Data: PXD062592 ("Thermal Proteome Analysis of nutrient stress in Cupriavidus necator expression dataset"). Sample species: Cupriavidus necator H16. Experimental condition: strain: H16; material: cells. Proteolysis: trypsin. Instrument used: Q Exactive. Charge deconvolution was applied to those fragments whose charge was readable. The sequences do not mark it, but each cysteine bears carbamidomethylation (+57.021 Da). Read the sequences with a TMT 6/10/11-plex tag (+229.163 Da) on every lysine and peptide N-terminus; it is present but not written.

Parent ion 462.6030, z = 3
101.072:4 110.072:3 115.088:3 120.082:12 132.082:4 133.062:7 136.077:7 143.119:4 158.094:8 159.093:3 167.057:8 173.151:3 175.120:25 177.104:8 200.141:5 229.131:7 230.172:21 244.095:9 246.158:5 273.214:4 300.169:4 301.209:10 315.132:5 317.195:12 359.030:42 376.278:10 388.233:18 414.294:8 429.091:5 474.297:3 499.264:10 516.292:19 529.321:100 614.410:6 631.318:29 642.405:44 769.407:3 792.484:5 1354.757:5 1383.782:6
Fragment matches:
175.12 → y1
246.16 → y2
317.20 → y3
388.23 → y4
516.29 → y5
631.32 → y6
301.21 → b1
414.29 → b2
529.32 → b3
642.41 → b4
158.09 → y1-NH3
229.13 → y2-NH3
300.17 → y3-NH3
499.26 → y5-NH3
273.21 → a1
614.41 → a4
244.10 → internal DQ
315.13 → internal DQA
101.07 → Q immonium
230.17 → tag ion
Proposed peptide: AIDLIDQAAAR 99%
Modified residues: only the fixed ones
Chemical formula: C57[13C]4H105N16[15N]O19
Theoretical neutral mass: 1384.7877 Da
Residues whose order the peaks leave open: none